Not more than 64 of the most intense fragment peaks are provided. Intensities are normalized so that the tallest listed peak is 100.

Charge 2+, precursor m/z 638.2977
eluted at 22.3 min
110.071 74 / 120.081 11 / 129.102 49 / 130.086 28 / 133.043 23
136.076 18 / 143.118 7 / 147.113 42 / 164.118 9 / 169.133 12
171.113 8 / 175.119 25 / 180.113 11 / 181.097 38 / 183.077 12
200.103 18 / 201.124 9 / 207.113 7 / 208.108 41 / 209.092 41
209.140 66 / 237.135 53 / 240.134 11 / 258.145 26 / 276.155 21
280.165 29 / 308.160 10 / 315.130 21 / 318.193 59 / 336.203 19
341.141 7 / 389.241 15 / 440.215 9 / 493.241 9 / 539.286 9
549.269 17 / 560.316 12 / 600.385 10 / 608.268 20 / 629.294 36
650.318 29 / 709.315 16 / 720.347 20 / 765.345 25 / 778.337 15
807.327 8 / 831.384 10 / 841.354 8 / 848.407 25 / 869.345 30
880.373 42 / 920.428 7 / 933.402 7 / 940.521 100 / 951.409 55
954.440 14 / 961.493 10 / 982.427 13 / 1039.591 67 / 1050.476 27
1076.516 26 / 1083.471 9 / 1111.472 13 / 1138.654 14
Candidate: QPVADDTC[Carbamidomethyl]LEK (confidence 99%)
Modified residues: carbamidomethylation on C8
Formula: C52H86N14O21S
Precursor mass error: -0.3 ppm
Share of listed intensity explained: 41%
Backbone bonds with an ion: 9 of 10
Taxon: Homo sapiens
Neutral mass: 1274.581 Da
Stretches of unproven order: Q1-P2
Peaks accounted for: 129.102 -> y1-H2O | 130.086 -> y1-NH3 | 133.043 -> imm C(cam) | 147.113 -> y1 | 208.108 -> b2-H2O | 209.092 -> b2-NH3 | 258.145 -> y2-H2O | 276.155 -> y2 | 308.160 -> b3-NH3 | 389.241 -> y3 | 493.241 -> b5-H2O | 549.269 -> y4 | 608.268 -> b6-H2O | 629.294 -> parent-H2O++ | 650.318 -> y5 | 709.315 -> b7-H2O | 765.345 -> y6 | 869.345 -> b8-H2O | 880.373 -> y7 | 933.402 -> y8-H2O | 951.409 -> y8 | 982.427 -> b9-H2O | 1050.476 -> y9 | 1111.472 -> b10-H2O

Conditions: The sample originates from Homo sapiens. The sample: strain: U2OS; material: cells; genotype: TMEM55B wild type-GFP expression (adenovirus); treatment: sodium arsenite; dose: 300 µM; time: 2 h; extract: GFP pull-down, gel band, chymotrypsin digest. Spectra were acquired by HCD fragmentation; the instrument was Orbitrap Fusion Lumos.